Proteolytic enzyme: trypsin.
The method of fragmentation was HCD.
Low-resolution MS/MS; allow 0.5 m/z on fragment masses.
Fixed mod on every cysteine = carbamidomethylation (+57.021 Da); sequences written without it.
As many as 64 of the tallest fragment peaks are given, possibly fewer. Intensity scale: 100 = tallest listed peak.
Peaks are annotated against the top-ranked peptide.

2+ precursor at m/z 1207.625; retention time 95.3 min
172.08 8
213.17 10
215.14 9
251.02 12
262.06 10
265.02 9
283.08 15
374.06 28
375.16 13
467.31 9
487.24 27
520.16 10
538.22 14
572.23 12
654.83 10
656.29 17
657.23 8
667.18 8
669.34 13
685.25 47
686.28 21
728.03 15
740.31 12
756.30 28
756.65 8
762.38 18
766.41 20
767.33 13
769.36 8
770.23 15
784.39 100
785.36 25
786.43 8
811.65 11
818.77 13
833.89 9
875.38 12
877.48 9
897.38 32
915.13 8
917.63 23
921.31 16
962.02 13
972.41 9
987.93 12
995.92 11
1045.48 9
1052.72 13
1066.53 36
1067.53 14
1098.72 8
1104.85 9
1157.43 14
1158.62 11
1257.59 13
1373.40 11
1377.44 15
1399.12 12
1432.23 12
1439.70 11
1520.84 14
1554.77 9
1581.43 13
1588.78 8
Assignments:
| m/z | ion |
|---|---|
| 262.06 | y2 +EN |
| 251.02 | b2 +LH |
| 467.31 | b4 +TD |
| 538.22 | b5 +A |
| 685.25 | b6 +F |
| 784.39 | b7 +V |
| 1066.53 | b10 +PGQ |
| 1439.70 | b13 +PFE |
| 520.16 | b5-H2O |
| 667.18 | b6-H2O |
| 766.41 | b7-H2O |
| 756.30 | a7 |
| 686.28 | b6 iso1 |
| 767.33 | b7-H2O iso1 |
| 785.36 | b7 iso1 |
| 1067.53 | b10 iso1 |
Leading candidate: LHTDAFVPGQPFELQFLVLEN
ID confidence: 99%
Mods: none
Intensity explained: 38%
Bonds covered: 8 of 20
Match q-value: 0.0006
Termini: one end was not made by the enzyme
Stretches of unproven order: L1-H2, T3-D4, P8-Q10, P11-E13, L14-L19, E20-N21